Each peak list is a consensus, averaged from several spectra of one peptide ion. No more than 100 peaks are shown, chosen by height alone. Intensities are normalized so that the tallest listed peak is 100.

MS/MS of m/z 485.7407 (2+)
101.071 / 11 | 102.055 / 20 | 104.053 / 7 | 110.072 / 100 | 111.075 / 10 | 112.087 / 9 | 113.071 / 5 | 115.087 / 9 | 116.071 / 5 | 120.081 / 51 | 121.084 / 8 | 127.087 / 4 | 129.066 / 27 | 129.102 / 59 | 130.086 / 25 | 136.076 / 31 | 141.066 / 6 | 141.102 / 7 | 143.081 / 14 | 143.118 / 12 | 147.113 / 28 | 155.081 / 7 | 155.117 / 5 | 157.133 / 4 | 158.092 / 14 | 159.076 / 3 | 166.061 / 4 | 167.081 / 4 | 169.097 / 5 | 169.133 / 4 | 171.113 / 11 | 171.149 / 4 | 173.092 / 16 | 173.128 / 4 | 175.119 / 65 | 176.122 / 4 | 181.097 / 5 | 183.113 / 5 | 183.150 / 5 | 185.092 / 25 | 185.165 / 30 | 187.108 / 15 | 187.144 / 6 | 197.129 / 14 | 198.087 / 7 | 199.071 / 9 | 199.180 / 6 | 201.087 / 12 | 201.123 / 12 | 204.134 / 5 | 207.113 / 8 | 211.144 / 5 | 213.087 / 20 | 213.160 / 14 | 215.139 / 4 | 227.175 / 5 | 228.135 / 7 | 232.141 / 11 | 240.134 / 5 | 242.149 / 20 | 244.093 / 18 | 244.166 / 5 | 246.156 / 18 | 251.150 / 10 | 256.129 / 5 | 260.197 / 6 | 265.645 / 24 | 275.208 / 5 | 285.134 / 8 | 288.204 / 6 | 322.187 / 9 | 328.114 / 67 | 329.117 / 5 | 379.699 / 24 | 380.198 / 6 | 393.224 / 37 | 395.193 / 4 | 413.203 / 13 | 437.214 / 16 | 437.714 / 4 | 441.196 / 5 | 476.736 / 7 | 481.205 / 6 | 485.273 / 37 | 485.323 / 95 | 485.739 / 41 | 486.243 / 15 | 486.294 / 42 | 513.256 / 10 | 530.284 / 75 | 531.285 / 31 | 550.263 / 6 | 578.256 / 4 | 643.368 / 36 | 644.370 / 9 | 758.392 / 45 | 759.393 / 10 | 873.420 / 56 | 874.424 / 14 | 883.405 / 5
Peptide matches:
1) PDDIHFAR (0.99)
Chemical formula: C43H63N13O13
Theoretical neutral mass: 969.4668 Da
Intensity explained: 54%
Bond coverage: 7 of 7
Protein's organism: Escherichia coli
Order taken from the database: none
Marked peaks: 110.072 = Imm-H, 111.075 = Imm-H isotope, 112.087 = Imm-R-NH3, 120.081 = Imm-F, 121.084 = Imm-F isotope, 158.092 = y1-NH3, 175.119 = y1, 176.122 = y1 isotope, 185.092 = a2, 213.087 = b2, 246.156 = y2, 251.150 = int. IH, 265.645 = y4 2+, 285.134 = int. HF, 322.187 = y5 2+, 328.114 = b3, 329.117 = b3 isotope, 379.699 = y6 2+, 380.198 = y6 2+ isotope, 393.224 = y3, 413.203 = a4, 437.214 = y7 2+, 437.714 = y7 2+ isotope, 441.196 = b4, 476.736 = precursor-H2O 2+, 481.205 = int. DDIH, 485.739 = precursor 2+, 486.243 = precursor 2+ isotope, 513.256 = y4-NH3, 530.284 = y4, 531.285 = y4 isotope, 550.263 = a5, 578.256 = b5, 643.368 = y5, 644.370 = y5 isotope, 758.392 = y6, 759.393 = y6 isotope, 873.420 = y7, 874.424 = y7 isotope

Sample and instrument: Sample species: Escherichia coli. The fragments were produced by HCD.